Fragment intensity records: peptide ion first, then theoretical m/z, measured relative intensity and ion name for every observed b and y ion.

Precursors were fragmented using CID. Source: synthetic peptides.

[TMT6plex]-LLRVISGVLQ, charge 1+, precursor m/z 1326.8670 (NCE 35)
BEGIN PEAKS
peak 456.338 / 70 = b2
peak 612.439 / 100 = b3
peak 711.508 / 50 = b4
peak 824.592 / 80 = b5
peak 871.536 / 40 = y8
peak 911.624 / 40 = b6
peak 968.645 / 100 = b7
peak 984.620 / 30 = y9
peak 1067.714 / 480 = b8
peak 1180.798 / 1000 = b9
END PEAKS

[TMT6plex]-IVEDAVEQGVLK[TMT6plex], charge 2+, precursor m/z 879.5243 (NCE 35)
BEGIN PEAKS
peak 343.254 / 210 = b1
peak 376.276 / 320 = y1
peak 442.323 / 150 = b2
peak 489.360 / 320 = y2
peak 571.365 / 230 = b3
peak 588.428 / 90 = y3
peak 645.450 / 360 = y4
peak 686.392 / 1000 = b4
peak 757.429 / 340 = b5
peak 773.508 / 330 = y5
peak 856.498 / 480 = b6
peak 902.551 / 380 = y6
peak 985.540 / 360 = b7
peak 1001.619 / 190 = y7
peak 1072.656 / 820 = y8
peak 1113.599 / 230 = b8
peak 1170.620 / 160 = b9
peak 1187.683 / 230 = y9
peak 1269.689 / 270 = b10
peak 1316.726 / 240 = y10
peak 1382.773 / 250 = b11
peak 1415.794 / 380 = y11
END PEAKS

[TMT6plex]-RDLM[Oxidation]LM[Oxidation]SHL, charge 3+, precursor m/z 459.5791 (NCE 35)
BEGIN PEAKS
peak 251.153 / 10 = b2++
peak 437.755 / 20 = b5++
peak 438.720 / 1000 = y7++
peak 511.272 / 30 = b6++
peak 554.788 / 40 = b7++
peak 614.382 / 20 = b3
peak 623.318 / 400 = b8++
END PEAKS

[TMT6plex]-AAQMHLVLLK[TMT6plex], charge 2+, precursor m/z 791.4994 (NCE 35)
BEGIN PEAKS
peak 301.207 / 200 = b1
peak 372.244 / 170 = b2
peak 376.276 / 850 = y1
peak 384.705 / 80 = b5++
peak 441.247 / 120 = b6++
peak 476.331 / 50 = y6++
peak 489.360 / 600 = y2
peak 490.781 / 250 = b7++
peak 500.303 / 590 = b3
peak 541.852 / 20 = y7++
peak 547.323 / 190 = b8++
peak 602.444 / 900 = y3
peak 605.881 / 70 = y8++
peak 631.344 / 610 = b4
peak 641.399 / 150 = y9++
peak 701.512 / 820 = y4
peak 768.402 / 1000 = b5
peak 814.596 / 510 = y5
peak 881.486 / 680 = b6
peak 951.655 / 630 = y6
peak 980.555 / 860 = b7
peak 1082.696 / 330 = y7
peak 1093.639 / 660 = b8
peak 1206.723 / 590 = b9
peak 1210.754 / 130 = y8
peak 1281.791 / 170 = y9
END PEAKS

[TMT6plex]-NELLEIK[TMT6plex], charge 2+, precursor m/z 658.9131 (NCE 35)
BEGIN PEAKS
peak 344.213 / 260 = b1
peak 376.276 / 700 = y1
peak 473.256 / 860 = b2
peak 489.360 / 970 = y2
peak 586.340 / 680 = b3
peak 618.402 / 670 = y3
peak 699.424 / 520 = b4
peak 731.486 / 660 = y4
peak 828.466 / 1000 = b5
peak 844.570 / 700 = y5
peak 941.551 / 420 = b6
peak 973.613 / 280 = y6
END PEAKS

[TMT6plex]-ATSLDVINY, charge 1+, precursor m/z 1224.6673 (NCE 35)
BEGIN PEAKS
peak 402.255 / 30 = b2
peak 489.287 / 60 = b3
peak 602.371 / 90 = b4
peak 717.398 / 1000 = b5
peak 816.466 / 760 = b6
peak 929.551 / 840 = b7
peak 1043.593 / 540 = b8
END PEAKS

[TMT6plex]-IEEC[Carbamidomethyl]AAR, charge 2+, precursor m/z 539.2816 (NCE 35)
BEGIN PEAKS
peak 175.119 / 380 = y1
peak 239.116 / 50 = y4++
peak 246.156 / 120 = y2
peak 317.193 / 30 = y3
peak 343.254 / 410 = b1
peak 368.158 / 50 = y6++
peak 472.297 / 680 = b2
peak 477.224 / 730 = y4
peak 601.339 / 670 = b3
peak 606.266 / 630 = y5
peak 735.309 / 720 = y6
peak 761.370 / 270 = b4
peak 832.407 / 810 = b5
peak 903.444 / 1000 = b6
END PEAKS

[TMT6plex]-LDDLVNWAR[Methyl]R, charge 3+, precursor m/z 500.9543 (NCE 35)
BEGIN PEAKS
peak 175.119 / 60 = y1
peak 301.680 / 40 = y4++
peak 343.254 / 30 = b1
peak 345.236 / 10 = y2
peak 358.701 / 70 = y5++
peak 408.235 / 40 = y6++
peak 416.273 / 40 = y3
peak 458.281 / 140 = b2
peak 464.777 / 1000 = y7++
peak 522.291 / 200 = y8++
peak 573.308 / 660 = b3
peak 579.804 / 40 = y9++
peak 602.352 / 20 = y4
peak 663.872 / 270 = b9++
peak 686.392 / 280 = b4
peak 716.395 / 30 = y5
peak 785.461 / 90 = b5
peak 899.504 / 70 = b6
END PEAKS

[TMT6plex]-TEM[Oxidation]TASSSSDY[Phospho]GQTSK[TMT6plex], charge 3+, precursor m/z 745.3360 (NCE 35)
BEGIN PEAKS
peak 331.218 / 30 = b1
peak 346.711 / 30 = y4++
peak 375.221 / 20 = y5++
peak 376.276 / 330 = y1
peak 460.260 / 50 = b2
peak 463.308 / 550 = y2
peak 496.736 / 40 = y6++
peak 554.250 / 80 = y7++
peak 564.355 / 600 = y3
peak 597.766 / 160 = y8++
peak 607.296 / 80 = b3
peak 641.282 / 200 = y9++
peak 684.798 / 150 = y10++
peak 692.414 / 230 = y4
peak 708.344 / 160 = b4
peak 728.314 / 1000 = y11++
peak 763.832 / 60 = y12++
peak 779.381 / 310 = b5
peak 866.413 / 140 = b6
peak 887.874 / 300 = y14++
peak 952.395 / 30 = y15++
peak 953.445 / 180 = b7
peak 992.465 / 70 = y6
peak 1040.477 / 130 = b8
peak 1107.492 / 30 = y7
peak 1127.509 / 80 = b9
peak 1194.524 / 10 = y8
peak 1242.536 / 70 = b10
peak 1485.565 / 40 = b11
peak 1542.587 / 30 = b12
END PEAKS

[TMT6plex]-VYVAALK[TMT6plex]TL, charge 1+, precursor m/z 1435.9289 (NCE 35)
BEGIN PEAKS
peak 492.302 / 80 = b2
peak 590.407 / 120 = y3
peak 591.370 / 140 = b3
peak 662.407 / 210 = b4
peak 703.492 / 100 = y4
peak 733.445 / 320 = b5
peak 774.529 / 130 = y5
peak 845.566 / 130 = y6
peak 846.529 / 270 = b6
peak 944.634 / 70 = y7
peak 1107.698 / 230 = y8
peak 1203.786 / 1000 = b7
peak 1304.834 / 430 = b8
END PEAKS